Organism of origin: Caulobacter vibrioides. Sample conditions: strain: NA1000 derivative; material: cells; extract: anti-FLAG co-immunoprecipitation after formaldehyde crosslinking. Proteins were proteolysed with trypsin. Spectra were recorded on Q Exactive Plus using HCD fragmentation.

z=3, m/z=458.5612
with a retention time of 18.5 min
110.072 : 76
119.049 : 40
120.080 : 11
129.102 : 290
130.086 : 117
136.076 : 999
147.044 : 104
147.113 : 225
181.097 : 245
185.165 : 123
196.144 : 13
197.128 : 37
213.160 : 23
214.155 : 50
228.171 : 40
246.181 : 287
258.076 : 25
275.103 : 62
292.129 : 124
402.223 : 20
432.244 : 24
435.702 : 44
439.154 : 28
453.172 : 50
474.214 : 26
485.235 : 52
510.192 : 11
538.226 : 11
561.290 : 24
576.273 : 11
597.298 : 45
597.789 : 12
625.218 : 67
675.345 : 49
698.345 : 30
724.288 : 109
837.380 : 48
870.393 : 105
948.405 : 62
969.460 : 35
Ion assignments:
Imm-H	110.072
y1-H2O	129.102
y1-NH3	130.086
Imm-Y	136.076
y1	147.113
int(IV-CO)	185.165
int(IV)	213.160
y2-H2O	228.171
y2	246.181
b2-NH3	275.103
b2	292.129
y4	432.244
y8^2	435.702
int(GDHE)	439.154
int(DHEA)	453.172
y9^2	485.235
y5	561.290
y11-NH3^2	597.298
y6	698.345
y8	870.393
y9	969.460
Call: YQIVGDHEADVK, 99%
PTMs: none
Chemical formula: C60H92N16O21
Calculated monoisotopic mass: 1372.6623 Da
Precursor mass error: -0.4 ppm
Bonds covered: 8 of 11
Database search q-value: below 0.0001
From protein: Transcription elongation factor GreA (greA, B8H1V7)
Position in protein: 104-115
Taxon: Caulobacter vibrioides
Order not fixed by the main ion series: Y1-Q2, G5-D6, A9-D10